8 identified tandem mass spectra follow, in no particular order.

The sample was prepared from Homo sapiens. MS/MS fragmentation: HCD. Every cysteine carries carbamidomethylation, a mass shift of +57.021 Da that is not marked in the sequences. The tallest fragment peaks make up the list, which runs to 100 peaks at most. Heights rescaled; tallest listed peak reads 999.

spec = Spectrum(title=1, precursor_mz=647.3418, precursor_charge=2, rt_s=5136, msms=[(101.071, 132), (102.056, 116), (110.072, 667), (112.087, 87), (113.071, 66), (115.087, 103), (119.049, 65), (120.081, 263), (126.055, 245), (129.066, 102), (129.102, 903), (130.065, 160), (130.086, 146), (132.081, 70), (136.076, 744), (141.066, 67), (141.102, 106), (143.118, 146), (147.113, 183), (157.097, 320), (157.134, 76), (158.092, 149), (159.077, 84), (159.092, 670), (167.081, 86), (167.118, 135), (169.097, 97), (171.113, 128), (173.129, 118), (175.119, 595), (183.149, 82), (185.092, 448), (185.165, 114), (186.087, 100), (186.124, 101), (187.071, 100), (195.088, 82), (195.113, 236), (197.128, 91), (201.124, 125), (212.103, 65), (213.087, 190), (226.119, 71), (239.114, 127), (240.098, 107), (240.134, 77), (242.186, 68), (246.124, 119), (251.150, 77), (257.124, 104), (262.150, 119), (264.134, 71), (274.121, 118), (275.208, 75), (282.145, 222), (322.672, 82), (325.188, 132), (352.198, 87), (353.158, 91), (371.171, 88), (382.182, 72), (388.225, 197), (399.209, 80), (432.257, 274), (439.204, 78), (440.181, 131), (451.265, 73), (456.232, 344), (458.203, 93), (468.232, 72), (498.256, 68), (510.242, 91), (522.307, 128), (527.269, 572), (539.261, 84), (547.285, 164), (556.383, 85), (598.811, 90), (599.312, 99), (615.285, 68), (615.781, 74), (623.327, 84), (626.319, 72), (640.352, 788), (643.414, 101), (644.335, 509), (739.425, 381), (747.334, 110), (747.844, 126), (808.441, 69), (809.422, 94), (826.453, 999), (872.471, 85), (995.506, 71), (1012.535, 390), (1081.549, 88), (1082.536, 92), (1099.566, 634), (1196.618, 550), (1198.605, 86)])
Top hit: PPSWSVLAGHSR (prob. 0.99)
Interpreted peaks: 826.453: y8, 640.352: y6, 159.092: immonium W, 110.072: immonium H, 1099.566: y10, 175.119: y1, 527.269: y5, 1196.618: y11, 185.092: internal PS, 1012.535: y9, 739.425: y7, 456.232: y4, 157.097: internal PS-28, 195.113: b2, 282.145: b3, 158.092: y1-17, 167.118: a2, 101.071: internal AG-28, 262.150: y2, 129.066: internal AG, 599.312: y11^2 13C, 809.422: y8-17, 458.203: internal PSWS, 1082.536: y10-17, 353.158: internal AGHS, 510.242: y5-17, 598.811: y11^2, 1081.549: y10-18, 371.171: internal PSW, 112.087: immonium R-17, 167.081: internal PS-18, 623.327: y6-17, 195.088: internal GH, 399.209: y3, 439.204: y4-17, 382.182: y3-17, 264.134: b3-18, 995.506: y9-17, 808.441: y8-18, 498.256: y9-17^2

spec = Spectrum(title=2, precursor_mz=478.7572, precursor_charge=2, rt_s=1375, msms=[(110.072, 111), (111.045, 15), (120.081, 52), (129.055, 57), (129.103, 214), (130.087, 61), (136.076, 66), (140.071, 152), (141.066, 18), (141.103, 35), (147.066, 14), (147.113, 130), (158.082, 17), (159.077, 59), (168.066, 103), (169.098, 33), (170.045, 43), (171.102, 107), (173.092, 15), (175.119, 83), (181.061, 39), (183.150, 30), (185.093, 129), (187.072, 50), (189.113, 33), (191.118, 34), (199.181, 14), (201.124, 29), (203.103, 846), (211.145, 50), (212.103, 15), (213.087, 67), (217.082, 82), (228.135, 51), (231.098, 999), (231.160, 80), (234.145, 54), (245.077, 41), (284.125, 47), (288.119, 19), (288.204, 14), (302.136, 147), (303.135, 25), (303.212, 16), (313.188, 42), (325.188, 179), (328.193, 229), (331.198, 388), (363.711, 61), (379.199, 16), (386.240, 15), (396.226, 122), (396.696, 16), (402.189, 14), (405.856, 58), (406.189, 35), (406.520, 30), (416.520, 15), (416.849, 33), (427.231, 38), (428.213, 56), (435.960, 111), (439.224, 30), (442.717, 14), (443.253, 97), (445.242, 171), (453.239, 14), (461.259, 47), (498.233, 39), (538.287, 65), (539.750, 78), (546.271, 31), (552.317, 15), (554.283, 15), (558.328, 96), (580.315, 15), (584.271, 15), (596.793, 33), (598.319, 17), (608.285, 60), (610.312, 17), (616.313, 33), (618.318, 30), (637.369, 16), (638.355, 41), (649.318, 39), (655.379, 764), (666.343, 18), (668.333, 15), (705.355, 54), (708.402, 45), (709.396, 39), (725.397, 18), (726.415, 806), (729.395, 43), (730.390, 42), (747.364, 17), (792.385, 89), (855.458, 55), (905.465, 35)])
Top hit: TEAPLNPSK (prob. 0.99)
Interpreted peaks: 231.098: b2, 203.103: a2, 726.415: y7, 655.379: y6, 331.198: y3, 328.193: y6^2, 129.103: y1-18, 325.188: internal PLN, 445.242: y4, 302.136: b3, 147.113: y1, 185.093: internal PS, 396.226: internal APLN, 558.328: y5, 792.385: b8-18, 213.087: b2-18, 130.087: y1-17, 363.711: y7^2, 428.213: y4-17, 855.458: y8, 705.355: b7-18, 234.145: y2, 228.135: internal LN, 211.145: internal PL, 284.125: b3-18, 708.402: y7-18, 313.188: y3-18, 638.355: y6-17, 709.396: y7-17, 427.231: y4-18, 141.103: internal AP-28, 169.098: internal AP, 183.150: internal PL-28, 637.369: y6-18, 212.103: internal NP

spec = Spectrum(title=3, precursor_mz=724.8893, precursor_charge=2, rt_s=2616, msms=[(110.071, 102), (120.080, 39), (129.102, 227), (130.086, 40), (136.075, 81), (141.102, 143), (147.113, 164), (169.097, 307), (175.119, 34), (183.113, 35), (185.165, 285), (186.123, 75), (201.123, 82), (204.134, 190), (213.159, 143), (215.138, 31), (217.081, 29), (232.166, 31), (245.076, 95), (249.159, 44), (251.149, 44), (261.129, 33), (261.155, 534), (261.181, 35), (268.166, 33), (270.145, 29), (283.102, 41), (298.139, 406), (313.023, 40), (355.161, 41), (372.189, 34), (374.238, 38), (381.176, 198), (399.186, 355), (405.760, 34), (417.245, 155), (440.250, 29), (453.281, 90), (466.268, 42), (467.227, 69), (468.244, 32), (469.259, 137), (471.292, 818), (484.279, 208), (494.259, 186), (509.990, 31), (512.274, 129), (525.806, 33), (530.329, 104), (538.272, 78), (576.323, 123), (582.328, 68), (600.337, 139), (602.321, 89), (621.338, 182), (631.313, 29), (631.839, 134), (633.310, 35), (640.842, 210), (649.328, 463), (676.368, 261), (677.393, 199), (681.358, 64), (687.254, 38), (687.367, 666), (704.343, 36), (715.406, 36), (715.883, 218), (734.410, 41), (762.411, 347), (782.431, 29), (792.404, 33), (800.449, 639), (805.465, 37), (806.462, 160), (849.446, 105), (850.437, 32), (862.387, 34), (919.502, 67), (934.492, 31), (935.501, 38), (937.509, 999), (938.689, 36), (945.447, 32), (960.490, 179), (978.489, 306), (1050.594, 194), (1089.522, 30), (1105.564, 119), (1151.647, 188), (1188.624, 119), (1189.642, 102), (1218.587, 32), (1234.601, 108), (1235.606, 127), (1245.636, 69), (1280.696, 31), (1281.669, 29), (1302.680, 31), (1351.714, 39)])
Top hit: PAETLHLSEPLGGK (prob. 0.99)
Interpreted peaks: 937.509: y9, 471.292: y5, 687.367: y7, 800.449: y8, 261.155: y3, 649.328: b6, 298.139: b3, 399.186: b4, 762.411: b7, 169.097: b2, 978.489: b9, 676.368: y13^2, 129.102: y1-18, 715.883: precursor-18^2, 640.842: y12^2, 484.279: a5, 381.176: b4-18, 1050.594: y10, 204.134: y2, 1151.647: y11, 494.259: b5-18, 621.338: a6, 960.490: b9-18, 147.113: y1, 141.102: a2, 600.337: y6, 469.259: y9^2, 631.839: y12-18^2, 512.274: b5, 576.323: y11^2, 1188.624: b11, 849.446: b8, 110.071: immonium H, 201.123: internal LS, 538.272: b10^2, 186.123: y2-18, 467.227: internal HLSE, 1245.636: b12, 582.328: y6-18, 919.502: y9-18, 251.149: internal LH, 130.086: y1-17, 1351.714: y13, 374.238: y4, 183.113: internal LS-18, 525.806: y10^2, 268.166: internal PLG, 1280.696: y12, 215.138: internal TL, 1302.680: b13, 782.431: y8-18, 217.081: internal SE, 270.145: a3, 631.313: b6-18

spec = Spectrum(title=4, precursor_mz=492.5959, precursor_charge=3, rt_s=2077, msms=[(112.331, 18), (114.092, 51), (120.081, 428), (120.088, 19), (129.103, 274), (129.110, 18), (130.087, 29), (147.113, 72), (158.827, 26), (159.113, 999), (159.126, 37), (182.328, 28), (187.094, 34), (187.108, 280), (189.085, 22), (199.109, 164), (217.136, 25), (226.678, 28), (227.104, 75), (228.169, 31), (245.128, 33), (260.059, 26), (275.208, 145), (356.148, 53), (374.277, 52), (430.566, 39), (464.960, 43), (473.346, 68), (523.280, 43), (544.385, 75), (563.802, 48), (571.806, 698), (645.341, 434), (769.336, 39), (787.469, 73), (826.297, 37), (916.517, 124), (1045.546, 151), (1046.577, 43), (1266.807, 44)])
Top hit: SVFPEENEAVVKK (prob. 0.99)
Interpreted peaks: 159.113: a2, 571.806: y10^2, 645.341: y11^2, 120.081: immonium F, 187.108: b2, 129.103: y1-18, 199.109: internal PE-28, 1045.546: y9, 275.208: y2, 916.517: y8, 544.385: y5, 227.104: internal PE, 787.469: y7, 147.113: y1, 473.346: y4, 356.148: internal PEE, 374.277: y3, 523.280: y9^2, 430.566: y11^3, 245.128: internal FP, 228.169: internal VK, 130.087: y1-17, 217.136: internal FP-28

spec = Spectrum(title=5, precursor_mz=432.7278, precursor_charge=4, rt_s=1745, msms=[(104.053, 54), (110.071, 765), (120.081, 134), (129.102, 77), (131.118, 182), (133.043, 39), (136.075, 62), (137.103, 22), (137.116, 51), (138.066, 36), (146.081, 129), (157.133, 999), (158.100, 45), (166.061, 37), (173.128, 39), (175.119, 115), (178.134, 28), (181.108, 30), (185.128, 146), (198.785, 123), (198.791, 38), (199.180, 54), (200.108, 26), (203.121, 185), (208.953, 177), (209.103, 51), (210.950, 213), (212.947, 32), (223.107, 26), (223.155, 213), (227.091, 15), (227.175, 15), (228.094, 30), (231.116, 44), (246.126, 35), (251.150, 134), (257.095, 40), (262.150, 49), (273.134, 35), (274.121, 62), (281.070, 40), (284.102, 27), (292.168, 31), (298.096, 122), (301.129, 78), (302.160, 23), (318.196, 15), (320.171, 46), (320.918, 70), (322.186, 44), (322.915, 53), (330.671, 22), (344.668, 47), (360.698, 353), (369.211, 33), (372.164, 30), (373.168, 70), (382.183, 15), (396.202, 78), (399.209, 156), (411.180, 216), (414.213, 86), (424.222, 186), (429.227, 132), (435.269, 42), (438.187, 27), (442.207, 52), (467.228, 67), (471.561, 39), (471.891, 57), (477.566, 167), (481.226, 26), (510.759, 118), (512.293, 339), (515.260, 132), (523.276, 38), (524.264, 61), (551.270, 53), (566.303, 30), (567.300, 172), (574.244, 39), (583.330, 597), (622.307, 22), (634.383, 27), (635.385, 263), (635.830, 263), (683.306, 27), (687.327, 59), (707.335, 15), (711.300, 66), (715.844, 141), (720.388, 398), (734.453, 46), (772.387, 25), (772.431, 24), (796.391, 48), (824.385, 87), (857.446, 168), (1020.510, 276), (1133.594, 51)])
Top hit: AILCHIYHHALHSR (prob. 0.99)
Interpreted peaks: 157.133: a2, 110.071: immonium H, 583.330: y5, 720.388: y6, 360.698: y6^2, 512.293: y4, 1020.510: y8, 635.830: y10^2, 411.180: internal LCH, 223.155: internal HI-28, 424.222: y10^3, 567.300: y9^2, 857.446: y7, 477.566: y11^3, 399.209: y3, 185.128: b2, 715.844: y11^2, 251.150: internal HI, 429.227: y7^2, 515.260: y12^3, 298.096: internal CH, 510.759: y8^2, 175.119: y1, 414.213: internal HIY, 301.129: internal YH, 136.075: immonium Y, 274.121: internal LC, 524.264: internal ILCH, 199.180: internal IL-28, 551.270: internal HIYH, 209.103: internal HA, 1133.594: y9, 262.150: y2, 322.186: internal HAL, 133.043: immonium C(cam), 574.244: internal CHIY, 246.126: internal LC-28, 273.134: internal YH-28, 292.168: y5^2, 181.108: internal HA-28, 566.303: y5-17, 438.187: internal YHH, 200.108: y3^2, 772.387: y12^2, 227.175: internal IL, 707.335: y11-17^2, 382.183: y3-17

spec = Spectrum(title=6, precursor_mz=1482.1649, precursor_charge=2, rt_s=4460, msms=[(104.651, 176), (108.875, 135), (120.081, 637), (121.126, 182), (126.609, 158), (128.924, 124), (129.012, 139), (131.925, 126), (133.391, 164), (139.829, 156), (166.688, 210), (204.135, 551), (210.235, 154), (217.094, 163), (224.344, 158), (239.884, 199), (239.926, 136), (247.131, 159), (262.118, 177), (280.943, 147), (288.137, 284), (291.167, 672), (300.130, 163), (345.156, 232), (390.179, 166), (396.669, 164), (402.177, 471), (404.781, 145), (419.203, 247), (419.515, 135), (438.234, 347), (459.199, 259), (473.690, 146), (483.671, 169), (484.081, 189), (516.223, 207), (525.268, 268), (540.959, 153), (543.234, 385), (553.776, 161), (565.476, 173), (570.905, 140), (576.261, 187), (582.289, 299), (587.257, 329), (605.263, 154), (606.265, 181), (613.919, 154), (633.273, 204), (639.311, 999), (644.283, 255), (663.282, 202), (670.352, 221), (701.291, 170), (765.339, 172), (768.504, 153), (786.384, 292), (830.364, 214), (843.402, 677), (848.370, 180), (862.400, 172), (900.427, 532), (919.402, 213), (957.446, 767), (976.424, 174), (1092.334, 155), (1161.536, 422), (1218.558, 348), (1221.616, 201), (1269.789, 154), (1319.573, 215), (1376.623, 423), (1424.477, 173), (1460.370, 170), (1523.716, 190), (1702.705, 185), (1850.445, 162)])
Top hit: GGAGGFGTGGFGAGGFGAGFGTGGFGGGFGGSFSGK (prob. 0.90)
Interpreted peaks: 639.311: y7, 957.446: y11, 843.402: y9, 291.167: y3, 120.081: immonium F, 204.135: y2, 900.427: y10, 1376.623: y16, 1161.536: y13, 1218.558: y14, 438.234: y4, 587.257: b8-18, 582.289: y6, 786.384: y8, 525.268: y5, 644.283: b9-18, 848.370: b11-18, 262.118: internal GGF, 976.424: b13-18, 300.130: b5, 605.263: b8

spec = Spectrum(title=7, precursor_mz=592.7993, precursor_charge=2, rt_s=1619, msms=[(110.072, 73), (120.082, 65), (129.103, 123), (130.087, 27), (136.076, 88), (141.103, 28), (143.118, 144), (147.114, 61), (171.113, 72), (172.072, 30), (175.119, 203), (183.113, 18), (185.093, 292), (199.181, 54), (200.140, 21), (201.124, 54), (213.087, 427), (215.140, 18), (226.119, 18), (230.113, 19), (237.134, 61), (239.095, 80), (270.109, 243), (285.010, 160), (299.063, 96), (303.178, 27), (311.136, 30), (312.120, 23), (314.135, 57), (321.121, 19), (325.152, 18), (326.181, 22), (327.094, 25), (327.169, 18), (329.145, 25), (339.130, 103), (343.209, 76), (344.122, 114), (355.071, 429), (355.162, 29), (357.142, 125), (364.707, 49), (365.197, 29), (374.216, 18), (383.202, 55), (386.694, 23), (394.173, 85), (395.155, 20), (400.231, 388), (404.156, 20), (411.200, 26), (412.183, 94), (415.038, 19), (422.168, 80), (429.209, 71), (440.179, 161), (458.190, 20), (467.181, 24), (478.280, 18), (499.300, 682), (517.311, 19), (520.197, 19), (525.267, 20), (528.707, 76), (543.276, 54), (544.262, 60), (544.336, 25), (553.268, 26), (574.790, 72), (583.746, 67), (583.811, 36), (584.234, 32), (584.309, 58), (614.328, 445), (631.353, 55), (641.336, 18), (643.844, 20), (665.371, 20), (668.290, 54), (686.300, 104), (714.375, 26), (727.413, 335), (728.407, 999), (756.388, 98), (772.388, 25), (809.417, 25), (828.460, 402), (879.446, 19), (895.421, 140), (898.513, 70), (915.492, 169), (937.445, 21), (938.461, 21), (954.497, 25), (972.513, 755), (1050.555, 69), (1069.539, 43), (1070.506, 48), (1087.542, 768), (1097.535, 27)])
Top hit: PDGSTLDVGPAR (prob. 0.99)
Interpreted peaks: 1087.542: y11, 972.513: y10, 499.300: y5, 614.328: y6, 213.087: b2, 828.460: y8, 400.231: y4, 727.413: y7, 185.093: a2, 270.109: b3, 175.119: y1, 915.492: y9, 440.179: b5-18, 357.142: b4, 686.300: b7, 339.130: b4-18, 343.209: y3, 383.202: y4-17, 668.290: b7-18, 1070.506: y11-17, 1069.539: y11-18, 553.268: b6-18, 954.497: y10-18, 329.145: a4, 326.181: y3-17, 458.190: b5, 226.119: internal GPA, 215.140: internal TL

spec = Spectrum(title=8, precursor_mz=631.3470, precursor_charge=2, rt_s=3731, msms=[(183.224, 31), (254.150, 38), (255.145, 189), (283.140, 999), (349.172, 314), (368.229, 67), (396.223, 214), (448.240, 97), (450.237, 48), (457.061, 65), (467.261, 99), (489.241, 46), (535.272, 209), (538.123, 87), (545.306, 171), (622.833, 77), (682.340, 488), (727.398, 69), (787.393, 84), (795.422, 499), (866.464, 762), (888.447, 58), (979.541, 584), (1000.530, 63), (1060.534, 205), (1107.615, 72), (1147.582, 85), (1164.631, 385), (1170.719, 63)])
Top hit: PGQLALFSVSDK (prob. 0.99)
Interpreted peaks: 283.140: b3, 866.464: y8, 979.541: y9, 795.422: y7, 682.340: y6, 1164.631: y11, 349.172: y3, 396.223: b4, 535.272: y5, 255.145: a3, 545.306: y10-18^2, 467.261: b5, 448.240: y4, 622.833: precursor-17^2, 1107.615: y10, 368.229: a4, 450.237: b5-17